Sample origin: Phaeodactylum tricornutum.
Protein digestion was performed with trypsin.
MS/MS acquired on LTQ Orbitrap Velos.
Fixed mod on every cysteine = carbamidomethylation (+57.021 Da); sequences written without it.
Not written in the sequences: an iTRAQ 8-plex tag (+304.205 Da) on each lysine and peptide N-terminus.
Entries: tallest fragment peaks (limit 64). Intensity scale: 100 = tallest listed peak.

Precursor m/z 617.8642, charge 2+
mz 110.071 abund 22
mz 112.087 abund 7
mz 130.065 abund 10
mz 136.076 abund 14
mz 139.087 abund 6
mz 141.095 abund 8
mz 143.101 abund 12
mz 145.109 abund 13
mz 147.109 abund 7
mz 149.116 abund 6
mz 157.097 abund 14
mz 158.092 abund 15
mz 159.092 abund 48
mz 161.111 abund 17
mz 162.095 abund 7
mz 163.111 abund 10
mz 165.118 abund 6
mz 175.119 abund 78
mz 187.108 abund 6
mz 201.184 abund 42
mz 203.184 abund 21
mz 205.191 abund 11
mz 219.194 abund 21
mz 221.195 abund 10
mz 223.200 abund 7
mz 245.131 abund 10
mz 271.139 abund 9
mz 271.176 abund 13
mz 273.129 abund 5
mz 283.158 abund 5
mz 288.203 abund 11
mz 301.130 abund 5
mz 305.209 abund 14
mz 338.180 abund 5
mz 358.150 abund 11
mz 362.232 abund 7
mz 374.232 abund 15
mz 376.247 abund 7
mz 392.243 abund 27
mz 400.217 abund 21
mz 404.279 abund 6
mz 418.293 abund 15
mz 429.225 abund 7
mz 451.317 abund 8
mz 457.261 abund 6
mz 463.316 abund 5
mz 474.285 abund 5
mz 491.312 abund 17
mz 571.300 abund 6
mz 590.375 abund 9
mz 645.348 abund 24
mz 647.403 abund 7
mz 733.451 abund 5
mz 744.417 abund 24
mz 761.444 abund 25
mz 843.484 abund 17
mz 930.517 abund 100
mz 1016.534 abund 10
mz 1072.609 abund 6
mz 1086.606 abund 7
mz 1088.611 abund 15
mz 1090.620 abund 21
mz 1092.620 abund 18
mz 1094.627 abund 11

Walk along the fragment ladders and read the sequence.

Neutral mass 1233.714 Da (precursor m/z 617.8642, 2+).

y ladder (C-terminus first), start = water + proton (19.018):
y1 175.119: +156.101 = R
y2 288.203: +113.084 = L/I
y3 474.285: +186.082 = W
y5 645.348: +171.063 = a gap that could be G + N
y6 744.417: +99.069 = V
y7 843.484: +99.067 = V
MH+ minus the last y ion: 391.24 = S with the terminal +304.21

b series | from N-terminus | start H+ (1.007):
b1 392.243: +391.236 = S with the terminal +304.21
b2 491.312: +99.069 = V
b3 590.375: +99.063 = V
b4 647.403: +57.028 = G
b5 761.444: +114.041 = N
Remainder from the last b ion to MH+ minus water: 455.27 = residues left unassigned

The matched peptide reads SVVGNWIR and has a calculated mass of 1233.714 Da. These steps cannot tell L from I.

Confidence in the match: secure
Annotated peaks: y1 175.119; y2 288.203; y3 474.285; y5 645.348; y6 744.417; y7 843.484; b1 392.243; b2 491.312; b3 590.375; b4 647.403; b5 761.444; y1-NH3 158.092; y2-NH3 271.176; y3-NH3 457.261; y4-NH3 571.300; a2 463.316; a5 733.451; internal-VG 157.097; internal-VGN 271.139; internal-NW 301.130; internal-GNW 358.150; immonium R-NH3 112.087; immonium W 159.092